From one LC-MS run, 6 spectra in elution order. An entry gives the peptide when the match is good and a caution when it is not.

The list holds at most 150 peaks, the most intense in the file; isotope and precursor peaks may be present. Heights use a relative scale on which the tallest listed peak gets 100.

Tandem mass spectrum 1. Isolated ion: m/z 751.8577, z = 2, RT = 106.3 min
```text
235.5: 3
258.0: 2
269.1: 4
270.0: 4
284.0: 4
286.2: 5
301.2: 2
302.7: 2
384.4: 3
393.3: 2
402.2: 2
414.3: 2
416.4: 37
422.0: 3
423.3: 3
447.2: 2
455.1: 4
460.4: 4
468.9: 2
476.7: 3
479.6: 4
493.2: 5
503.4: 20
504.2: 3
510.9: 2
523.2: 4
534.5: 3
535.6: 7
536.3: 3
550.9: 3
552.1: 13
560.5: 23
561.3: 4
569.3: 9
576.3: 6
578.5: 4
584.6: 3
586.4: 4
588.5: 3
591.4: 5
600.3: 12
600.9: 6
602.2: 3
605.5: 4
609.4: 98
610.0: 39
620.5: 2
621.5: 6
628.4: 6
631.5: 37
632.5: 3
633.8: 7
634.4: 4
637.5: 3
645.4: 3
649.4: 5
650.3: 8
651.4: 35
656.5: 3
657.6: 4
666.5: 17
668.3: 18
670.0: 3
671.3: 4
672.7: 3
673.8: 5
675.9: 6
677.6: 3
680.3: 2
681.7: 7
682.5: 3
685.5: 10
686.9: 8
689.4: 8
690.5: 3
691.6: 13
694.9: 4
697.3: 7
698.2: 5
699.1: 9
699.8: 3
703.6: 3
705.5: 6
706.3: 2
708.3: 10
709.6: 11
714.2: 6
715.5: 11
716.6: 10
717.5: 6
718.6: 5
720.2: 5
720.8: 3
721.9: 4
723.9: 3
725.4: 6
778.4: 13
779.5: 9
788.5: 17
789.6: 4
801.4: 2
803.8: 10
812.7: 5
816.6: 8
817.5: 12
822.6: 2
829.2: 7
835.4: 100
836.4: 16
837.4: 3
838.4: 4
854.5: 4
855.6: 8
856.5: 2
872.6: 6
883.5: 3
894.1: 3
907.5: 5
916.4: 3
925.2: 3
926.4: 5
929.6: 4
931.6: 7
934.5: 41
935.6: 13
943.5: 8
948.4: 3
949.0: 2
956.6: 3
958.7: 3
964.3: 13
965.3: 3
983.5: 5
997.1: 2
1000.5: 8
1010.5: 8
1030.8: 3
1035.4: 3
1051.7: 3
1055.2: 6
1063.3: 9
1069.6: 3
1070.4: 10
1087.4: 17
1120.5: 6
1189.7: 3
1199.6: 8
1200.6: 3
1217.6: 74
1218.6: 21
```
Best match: NGNPGEVGFAGSP(+15.99)GAR
Estimated probability: 70%
Marked peaks: 269.1 [b3-NH3] | 416.4 [y4] | 423.3 [b5-NH3] | 503.4 [y5] | 504.2 [y5 13C] | 552.1 [b6-NH3 or y12-H2O²⁺] | 560.5 [y6] | 561.3 [y6 13C] | 569.3 [b6] | 609.4 [y13²⁺] | 631.5 [y7] | 632.5 [y7 13C] | 650.3 [b7-H2O] | 651.4 [b7-NH3] | 666.5 [y14²⁺] | 668.3 [b7] | 708.3 [b8-NH3] | 725.4 [b8] | 778.4 [y8] | 817.5 [y9-H2O] | 835.4 [y9] | 836.4 [y9 13C] | 854.5 [b9-H2O] | 926.4 [b10-NH3] | 934.5 [y10] | 935.6 [y10 13C] | 943.5 [b10] | 983.5 [b11-NH3] | 1000.5 [b11] | 1070.4 [b12-NH3] | 1087.4 [b12] | 1120.5 [y12] | 1199.6 [y13-H2O] | 1217.6 [y13] | 1218.6 [y13 13C]

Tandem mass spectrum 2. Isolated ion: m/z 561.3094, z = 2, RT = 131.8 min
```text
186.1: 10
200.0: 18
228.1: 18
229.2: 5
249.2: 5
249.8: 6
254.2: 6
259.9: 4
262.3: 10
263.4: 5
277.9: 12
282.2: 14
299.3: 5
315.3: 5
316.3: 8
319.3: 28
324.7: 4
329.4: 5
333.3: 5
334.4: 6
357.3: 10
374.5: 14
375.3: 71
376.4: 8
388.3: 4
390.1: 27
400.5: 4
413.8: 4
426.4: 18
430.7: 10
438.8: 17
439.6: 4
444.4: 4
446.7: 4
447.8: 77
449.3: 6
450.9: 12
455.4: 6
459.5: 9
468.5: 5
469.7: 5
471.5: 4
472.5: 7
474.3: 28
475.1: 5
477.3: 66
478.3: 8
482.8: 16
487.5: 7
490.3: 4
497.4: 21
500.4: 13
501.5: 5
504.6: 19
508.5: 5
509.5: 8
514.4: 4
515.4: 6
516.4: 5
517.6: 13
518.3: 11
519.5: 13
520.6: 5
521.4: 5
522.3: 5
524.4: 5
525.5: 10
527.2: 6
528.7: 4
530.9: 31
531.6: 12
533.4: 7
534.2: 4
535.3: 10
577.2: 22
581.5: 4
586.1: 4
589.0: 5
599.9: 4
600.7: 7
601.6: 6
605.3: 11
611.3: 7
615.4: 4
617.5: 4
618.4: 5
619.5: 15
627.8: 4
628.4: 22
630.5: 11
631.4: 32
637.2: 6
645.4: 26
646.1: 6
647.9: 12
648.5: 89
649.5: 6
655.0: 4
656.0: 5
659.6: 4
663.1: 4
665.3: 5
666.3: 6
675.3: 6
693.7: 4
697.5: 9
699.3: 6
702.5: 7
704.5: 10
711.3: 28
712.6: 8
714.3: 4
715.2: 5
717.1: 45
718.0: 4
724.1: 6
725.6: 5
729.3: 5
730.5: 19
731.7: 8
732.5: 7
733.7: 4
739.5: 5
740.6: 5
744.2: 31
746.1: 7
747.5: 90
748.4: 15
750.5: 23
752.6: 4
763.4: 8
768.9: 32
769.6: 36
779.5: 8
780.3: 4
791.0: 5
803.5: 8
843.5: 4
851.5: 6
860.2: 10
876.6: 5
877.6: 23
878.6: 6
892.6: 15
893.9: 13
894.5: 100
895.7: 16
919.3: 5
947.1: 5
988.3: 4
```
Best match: NLFVK(+43.01)SAGSR
Estimated probability: 90%
Monoisotopic mass: 1120.5989 Da | Matched intensity: 40% | Species: Homo sapiens | Order not shown by the fragments: S6-A7, S9-R10
Marked peaks: 228.1 [b2] | 262.3 [y2] | 319.3 [y3] | 357.3 [b3-H2O] | 374.5 [y7²⁺] | 375.3 [b3] | 376.4 [b3 13C] | 447.8 [y8²⁺] | 474.3 [b4] | 477.3 [y5] | 478.3 [y5 13C] | 504.6 [y9²⁺] | 628.4 [b5-NH3] | 645.4 [b5] | 648.5 [y6] | 649.5 [y6 13C] | 730.5 [y7-NH3] | 731.7 [y7-NH3 13C] | 747.5 [y7] | 748.4 [y7 13C] | 803.5 [b7] | 843.5 [b8-NH3] | 894.5 [y8] | 895.7 [y8 13C]

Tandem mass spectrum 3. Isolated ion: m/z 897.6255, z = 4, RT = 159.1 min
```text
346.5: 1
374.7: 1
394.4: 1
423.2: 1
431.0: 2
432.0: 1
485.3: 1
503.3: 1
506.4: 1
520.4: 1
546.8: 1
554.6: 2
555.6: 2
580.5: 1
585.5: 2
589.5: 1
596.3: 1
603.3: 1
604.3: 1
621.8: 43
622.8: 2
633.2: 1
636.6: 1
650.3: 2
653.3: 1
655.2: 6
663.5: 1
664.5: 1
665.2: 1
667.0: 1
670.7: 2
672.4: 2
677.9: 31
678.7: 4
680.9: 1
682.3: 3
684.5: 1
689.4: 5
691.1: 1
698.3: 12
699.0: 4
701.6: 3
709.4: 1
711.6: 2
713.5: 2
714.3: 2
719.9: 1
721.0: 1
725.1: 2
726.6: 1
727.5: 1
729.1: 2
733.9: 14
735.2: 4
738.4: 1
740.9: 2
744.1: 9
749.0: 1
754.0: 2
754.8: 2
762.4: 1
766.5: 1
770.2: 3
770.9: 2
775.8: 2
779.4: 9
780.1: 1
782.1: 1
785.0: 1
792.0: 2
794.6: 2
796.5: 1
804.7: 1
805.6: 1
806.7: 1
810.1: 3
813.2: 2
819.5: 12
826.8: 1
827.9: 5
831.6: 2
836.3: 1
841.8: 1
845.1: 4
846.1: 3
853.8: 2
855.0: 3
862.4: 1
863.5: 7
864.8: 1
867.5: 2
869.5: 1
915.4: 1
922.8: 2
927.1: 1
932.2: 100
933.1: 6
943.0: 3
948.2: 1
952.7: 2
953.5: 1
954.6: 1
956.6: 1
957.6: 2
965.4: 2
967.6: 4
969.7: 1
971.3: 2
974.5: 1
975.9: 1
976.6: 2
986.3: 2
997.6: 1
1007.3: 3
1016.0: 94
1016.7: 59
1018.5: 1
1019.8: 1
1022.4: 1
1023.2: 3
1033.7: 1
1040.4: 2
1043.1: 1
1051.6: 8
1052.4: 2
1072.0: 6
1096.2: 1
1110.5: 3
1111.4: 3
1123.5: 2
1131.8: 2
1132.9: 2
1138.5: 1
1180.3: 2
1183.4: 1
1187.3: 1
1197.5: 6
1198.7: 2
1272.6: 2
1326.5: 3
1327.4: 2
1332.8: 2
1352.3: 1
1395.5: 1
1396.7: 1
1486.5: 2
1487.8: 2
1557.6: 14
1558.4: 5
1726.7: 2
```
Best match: (+43.01)-GNC(+57.02)FC(+57.02)YGHASEC(+57.02)APAPGAPAHAEGMVHGAC(+57.02)IC(+57.02)K
Estimated probability: 80%
Marked peaks: 621.8 [y18³⁺] | 677.9 [y20³⁺] | 682.3 [b5] | 744.1 [b12²⁺] | 779.4 [b13²⁺] | 819.5 [y15²⁺ or b23³⁺] | 827.9 [b14²⁺] | 855.0 [y16²⁺] | 932.2 [y18²⁺] | 1016.0 [y20²⁺] | 1051.6 [y21²⁺] | 1110.5 [b9] | 1111.4 [b9 13C] | 1131.8 [y22²⁺] | 1197.5 [b10] | 1198.7 [b10 13C] | 1326.5 [b11] | 1327.4 [b11 13C] | 1486.5 [b12] | 1557.6 [b13] | 1558.4 [b13 13C]

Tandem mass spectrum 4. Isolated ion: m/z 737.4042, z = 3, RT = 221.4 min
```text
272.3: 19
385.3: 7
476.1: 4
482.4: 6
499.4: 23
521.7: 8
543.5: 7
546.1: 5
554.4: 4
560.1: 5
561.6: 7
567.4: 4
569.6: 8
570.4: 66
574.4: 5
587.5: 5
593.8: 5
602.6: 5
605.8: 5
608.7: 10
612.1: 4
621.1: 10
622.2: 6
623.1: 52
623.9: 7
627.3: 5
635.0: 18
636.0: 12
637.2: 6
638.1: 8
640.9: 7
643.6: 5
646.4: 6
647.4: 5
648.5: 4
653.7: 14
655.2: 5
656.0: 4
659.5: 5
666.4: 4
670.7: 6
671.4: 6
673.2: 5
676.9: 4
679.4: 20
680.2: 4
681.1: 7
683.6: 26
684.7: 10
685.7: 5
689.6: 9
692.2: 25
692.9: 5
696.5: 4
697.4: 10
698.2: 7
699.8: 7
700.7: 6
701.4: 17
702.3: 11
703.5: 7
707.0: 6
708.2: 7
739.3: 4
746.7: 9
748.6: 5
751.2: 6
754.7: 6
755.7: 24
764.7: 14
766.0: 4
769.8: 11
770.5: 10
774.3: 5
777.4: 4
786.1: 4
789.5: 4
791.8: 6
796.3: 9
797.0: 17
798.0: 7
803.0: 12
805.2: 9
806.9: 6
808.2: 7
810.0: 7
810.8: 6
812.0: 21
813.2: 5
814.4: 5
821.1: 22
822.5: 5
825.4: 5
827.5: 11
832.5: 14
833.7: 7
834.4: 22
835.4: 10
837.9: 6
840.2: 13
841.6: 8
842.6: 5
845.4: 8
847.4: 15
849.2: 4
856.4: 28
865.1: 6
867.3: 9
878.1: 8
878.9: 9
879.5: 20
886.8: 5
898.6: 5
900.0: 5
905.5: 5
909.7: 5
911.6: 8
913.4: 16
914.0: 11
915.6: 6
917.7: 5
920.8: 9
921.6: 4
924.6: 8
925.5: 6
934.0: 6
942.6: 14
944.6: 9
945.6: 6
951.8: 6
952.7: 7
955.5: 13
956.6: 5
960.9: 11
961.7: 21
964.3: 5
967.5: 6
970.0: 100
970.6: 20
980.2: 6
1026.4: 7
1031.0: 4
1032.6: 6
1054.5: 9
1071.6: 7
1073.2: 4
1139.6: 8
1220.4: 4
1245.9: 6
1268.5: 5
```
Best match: LGLGNNKITDIEN(+0.98)GSLANIPR
Estimated probability: 99%
Monoisotopic mass: 2209.1703 Da | Matched intensity: 29% | Species: Homo sapiens | Order not shown by the fragments: L1-K7, I8-T9, D10-I11, P20-R21
Marked peaks: 272.3 [y2] | 385.3 [y3] | 499.4 [y4] | 570.4 [y5] | 635.0 [b12²⁺] | 683.6 [y6 or b13-H2O²⁺] | 697.4 [b7] | 764.7 [b15²⁺] | 770.5 [y7] | 812.0 [b16-H2O²⁺] | 821.1 [b16²⁺] | 827.5 [y8] | 856.4 [b17²⁺] | 911.6 [b9] | 913.4 [b18²⁺] | 924.6 [y9-H2O] | 942.6 [y9] | 970.0 [b19²⁺] | 1071.6 [y10]

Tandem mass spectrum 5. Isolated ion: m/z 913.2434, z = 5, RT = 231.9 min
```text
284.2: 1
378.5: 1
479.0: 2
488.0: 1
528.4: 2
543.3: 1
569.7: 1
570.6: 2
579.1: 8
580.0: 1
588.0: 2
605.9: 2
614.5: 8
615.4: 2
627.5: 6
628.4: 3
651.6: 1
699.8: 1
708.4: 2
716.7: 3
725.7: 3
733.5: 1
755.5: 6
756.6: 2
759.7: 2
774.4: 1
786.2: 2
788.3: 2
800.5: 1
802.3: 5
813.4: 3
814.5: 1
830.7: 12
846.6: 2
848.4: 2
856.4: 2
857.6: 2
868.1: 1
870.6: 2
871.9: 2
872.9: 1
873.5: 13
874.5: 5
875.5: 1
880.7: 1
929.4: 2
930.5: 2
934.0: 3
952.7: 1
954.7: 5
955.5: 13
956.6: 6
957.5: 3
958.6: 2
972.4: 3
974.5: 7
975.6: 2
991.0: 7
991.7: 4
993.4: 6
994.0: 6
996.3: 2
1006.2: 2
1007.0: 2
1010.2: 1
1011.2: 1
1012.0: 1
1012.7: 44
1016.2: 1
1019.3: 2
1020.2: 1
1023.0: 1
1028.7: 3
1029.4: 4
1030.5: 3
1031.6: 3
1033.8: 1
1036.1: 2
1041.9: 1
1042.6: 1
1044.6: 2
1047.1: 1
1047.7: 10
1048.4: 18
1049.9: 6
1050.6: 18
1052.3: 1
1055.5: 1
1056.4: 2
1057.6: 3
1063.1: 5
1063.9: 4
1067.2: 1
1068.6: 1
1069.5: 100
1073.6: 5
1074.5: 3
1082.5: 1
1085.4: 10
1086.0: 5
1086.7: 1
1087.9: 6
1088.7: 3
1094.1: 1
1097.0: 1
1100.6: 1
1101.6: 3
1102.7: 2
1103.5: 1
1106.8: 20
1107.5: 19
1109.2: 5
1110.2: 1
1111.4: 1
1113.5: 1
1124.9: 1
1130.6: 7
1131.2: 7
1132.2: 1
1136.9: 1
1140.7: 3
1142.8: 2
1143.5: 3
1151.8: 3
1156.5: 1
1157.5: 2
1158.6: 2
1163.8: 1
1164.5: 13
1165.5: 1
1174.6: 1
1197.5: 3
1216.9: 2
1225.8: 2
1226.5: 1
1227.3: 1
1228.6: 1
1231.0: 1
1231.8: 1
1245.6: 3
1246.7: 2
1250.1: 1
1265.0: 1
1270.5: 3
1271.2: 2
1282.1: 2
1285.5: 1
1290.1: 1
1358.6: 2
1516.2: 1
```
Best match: (+43.01)-ALC(+57.02)DRDVTVTAIGIGDM(+15.99)FHEKHESENLYSIAC(+57.02)DKPQQVR
Estimated probability: 80%
Marked peaks: 627.5 [y5] | 628.4 [y5 13C] | 755.5 [y6] | 756.6 [y6 13C] | 870.6 [y7] | 873.5 [b7] | 874.5 [b7 13C] | 974.5 [b8] | 975.6 [b8 13C] | 1073.6 [b9] | 1074.5 [b9 13C] | 1101.6 [y9] | 1102.7 [y9 13C] | 1106.8 [y28³⁺] | 1131.2 [b20²⁺] | 1151.8 [y19²⁺] | 1245.6 [b11] | 1246.7 [b11 13C]

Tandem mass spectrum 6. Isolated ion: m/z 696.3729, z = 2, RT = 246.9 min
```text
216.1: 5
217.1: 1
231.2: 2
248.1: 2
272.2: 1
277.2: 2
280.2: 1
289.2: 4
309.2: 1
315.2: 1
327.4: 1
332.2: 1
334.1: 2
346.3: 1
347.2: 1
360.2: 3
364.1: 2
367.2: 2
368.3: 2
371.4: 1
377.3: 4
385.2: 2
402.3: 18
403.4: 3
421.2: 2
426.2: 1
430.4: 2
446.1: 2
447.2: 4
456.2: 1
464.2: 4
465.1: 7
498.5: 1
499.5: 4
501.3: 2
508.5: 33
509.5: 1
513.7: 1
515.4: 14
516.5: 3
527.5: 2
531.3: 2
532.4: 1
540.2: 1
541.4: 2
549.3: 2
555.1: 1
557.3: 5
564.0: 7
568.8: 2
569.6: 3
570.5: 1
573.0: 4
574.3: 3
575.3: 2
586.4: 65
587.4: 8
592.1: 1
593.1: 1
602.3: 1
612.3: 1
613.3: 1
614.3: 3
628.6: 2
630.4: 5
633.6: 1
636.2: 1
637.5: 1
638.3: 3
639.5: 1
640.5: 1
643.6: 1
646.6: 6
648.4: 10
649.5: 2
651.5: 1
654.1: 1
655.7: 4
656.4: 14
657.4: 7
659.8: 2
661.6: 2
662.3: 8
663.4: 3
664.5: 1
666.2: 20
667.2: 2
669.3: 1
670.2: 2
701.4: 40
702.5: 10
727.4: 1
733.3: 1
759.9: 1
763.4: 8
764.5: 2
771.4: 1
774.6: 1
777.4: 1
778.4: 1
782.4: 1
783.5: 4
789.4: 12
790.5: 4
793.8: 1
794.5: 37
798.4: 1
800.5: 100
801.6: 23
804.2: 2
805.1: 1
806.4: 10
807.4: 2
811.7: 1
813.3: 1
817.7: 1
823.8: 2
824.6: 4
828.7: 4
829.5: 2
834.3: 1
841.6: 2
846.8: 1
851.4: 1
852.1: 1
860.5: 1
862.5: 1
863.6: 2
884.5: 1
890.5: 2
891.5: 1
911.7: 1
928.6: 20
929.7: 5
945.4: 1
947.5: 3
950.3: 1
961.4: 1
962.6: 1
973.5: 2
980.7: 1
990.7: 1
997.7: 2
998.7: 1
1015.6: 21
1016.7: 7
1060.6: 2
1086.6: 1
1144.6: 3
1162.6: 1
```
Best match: (+43.01)-GFESKVDAILNR
Estimated probability: 85%
Monoisotopic mass: 1390.7205 Da | Matched intensity: 58% | Species: Homo sapiens | Order not shown by the fragments: G1-F2, N11-R12
Marked peaks: 248.1 [b2] | 289.2 [y2] | 377.3 [b3] | 402.3 [y3] | 403.4 [y3 13C] | 464.2 [b4] | 508.5 [y9²⁺] | 515.4 [y4] | 516.5 [y4 13C] | 574.3 [b5-H2O] | 586.4 [y5] | 587.4 [y5 13C] | 701.4 [y6] | 702.5 [y6 13C] | 783.5 [y7-NH3] | 789.4 [b7-NH3] | 790.5 [b7-NH3 13C] | 800.5 [y7] | 801.6 [y7 13C] | 806.4 [b7] | 807.4 [b7 13C] | 928.6 [y8] | 929.7 [y8 13C] | 973.5 [b9-NH3] | 997.7 [y9-H2O] | 998.7 [y9-H2O 13C] | 1015.6 [y9] | 1016.7 [y9 13C] | 1144.6 [y10]

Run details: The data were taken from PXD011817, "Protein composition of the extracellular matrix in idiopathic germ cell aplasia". Species sampled: Homo sapiens. The study asks which changes in the testicular extracellular matrix accompany idiopathic germ cell aplasia in infertile men. Decellularized ECM from testis tissue of 10 men with idiopathic non-obstructive azoospermia, split into positive sperm retrieval versus germ cell aplasia, was profiled by label-free proteomics in technical triplicate. Experimental condition: material: testis decellularized extracellular matrix; clinical group: idiopathic non-obstructive azoospermia; extract: urea/thiourea/CHAPS/Zwittergent solubilized ECM proteins, tryptic FASP digest. Protease for the digest: trypsin. Acquired on LTQ Orbitrap. Fragment masses are of low resolution, good to about 0.5 m/z.